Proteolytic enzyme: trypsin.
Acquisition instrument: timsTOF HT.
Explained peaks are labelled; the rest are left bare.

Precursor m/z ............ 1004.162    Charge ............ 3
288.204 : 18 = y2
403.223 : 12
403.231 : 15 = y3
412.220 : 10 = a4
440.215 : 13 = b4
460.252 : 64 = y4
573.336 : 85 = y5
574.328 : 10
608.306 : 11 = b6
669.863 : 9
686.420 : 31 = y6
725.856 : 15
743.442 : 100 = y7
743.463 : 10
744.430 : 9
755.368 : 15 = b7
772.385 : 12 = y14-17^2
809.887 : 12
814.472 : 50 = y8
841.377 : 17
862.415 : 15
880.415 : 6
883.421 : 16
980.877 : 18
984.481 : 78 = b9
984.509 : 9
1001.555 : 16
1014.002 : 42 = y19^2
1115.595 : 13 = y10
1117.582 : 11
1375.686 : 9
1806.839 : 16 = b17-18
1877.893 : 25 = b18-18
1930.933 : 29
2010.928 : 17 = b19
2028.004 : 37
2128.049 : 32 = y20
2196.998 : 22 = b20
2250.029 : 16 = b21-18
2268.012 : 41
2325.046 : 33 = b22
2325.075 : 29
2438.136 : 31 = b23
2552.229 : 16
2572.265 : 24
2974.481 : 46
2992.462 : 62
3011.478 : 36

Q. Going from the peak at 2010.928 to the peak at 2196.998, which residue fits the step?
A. Measured gap 186.070 versus residue mass 186.079: a match to tryptophan (W).

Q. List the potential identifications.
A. DPNLPAFQTPPSQGWSTADWAGIIGDIR
Confidence in the match: near certain

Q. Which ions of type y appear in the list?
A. y2, y3, y4, y5, y6, y7, y8, y10, y19 and y20.

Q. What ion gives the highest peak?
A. Peak m/z 743.442 -> y7: the last 7 residues (GIIGDIR), charge 1+.

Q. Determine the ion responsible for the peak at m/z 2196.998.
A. m/z 2196.998 is labelled b20, which refers to the first 20 residues (DPNLPAFQTPPSQGWSTADW), charge 1+.

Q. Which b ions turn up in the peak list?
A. b4, b6, b7, b9, b19, b20, b22 and b23.